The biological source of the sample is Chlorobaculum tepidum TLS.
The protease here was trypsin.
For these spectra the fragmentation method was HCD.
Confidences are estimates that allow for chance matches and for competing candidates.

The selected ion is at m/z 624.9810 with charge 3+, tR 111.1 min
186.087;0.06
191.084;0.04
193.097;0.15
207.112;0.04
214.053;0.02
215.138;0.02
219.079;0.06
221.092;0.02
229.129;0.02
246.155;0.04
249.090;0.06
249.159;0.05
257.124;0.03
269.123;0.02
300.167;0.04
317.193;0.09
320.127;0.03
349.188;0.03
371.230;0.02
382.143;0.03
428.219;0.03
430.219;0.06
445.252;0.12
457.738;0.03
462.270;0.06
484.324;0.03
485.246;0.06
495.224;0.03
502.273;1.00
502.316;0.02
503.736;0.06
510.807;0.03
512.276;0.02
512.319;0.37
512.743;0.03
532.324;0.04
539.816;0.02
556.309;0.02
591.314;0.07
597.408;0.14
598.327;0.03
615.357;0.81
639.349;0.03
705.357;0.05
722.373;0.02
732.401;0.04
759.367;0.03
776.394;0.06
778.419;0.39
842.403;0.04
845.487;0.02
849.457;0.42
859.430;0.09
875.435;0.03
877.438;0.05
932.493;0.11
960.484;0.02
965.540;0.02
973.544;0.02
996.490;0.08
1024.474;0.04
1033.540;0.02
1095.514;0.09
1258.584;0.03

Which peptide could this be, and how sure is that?
GYKLENATM(+15.99)AYLGQAAR (99%)

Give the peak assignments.
246.16 y2 | 317.19 y3 | 445.25 y4 | 502.27 y5 | 615.36 y6 | 778.42 y7 | 849.46 y8 | 996.49 y9 | 221.09 b2 | 349.19 b3 | 462.27 b4 | 591.31 b5 | 705.36 b6 | 776.39 b7 | 877.44 b8 | 1024.47 b9 | 512.74 b9^2 | 1095.51 b10 | 1258.58 b11 | 229.13 y2-NH3 | 300.17 y3-NH3 | 485.25 y5-NH3 | 598.33 y6-NH3 | 932.49 y9-CH4SO | 1033.54 y10-CH4SO | 759.37 b7-NH3 | 859.43 b8-H2O | 430.22 b8-H2O^2 | 960.48 b9-CH4SO | 503.74 b9-H2O^2 | 193.10 a2 | 186.09 internal-NA | 191.08 internal-M(+15.99)A-CO | 219.08 internal-M(+15.99)A | 249.09 internal-TM(+15.99) | 257.12 internal-GQA | 320.13 internal-ATM(+15.99) | 371.23 internal-KLE | 382.14 internal-M(+15.99)AY | 495.22 internal-M(+15.99)AYL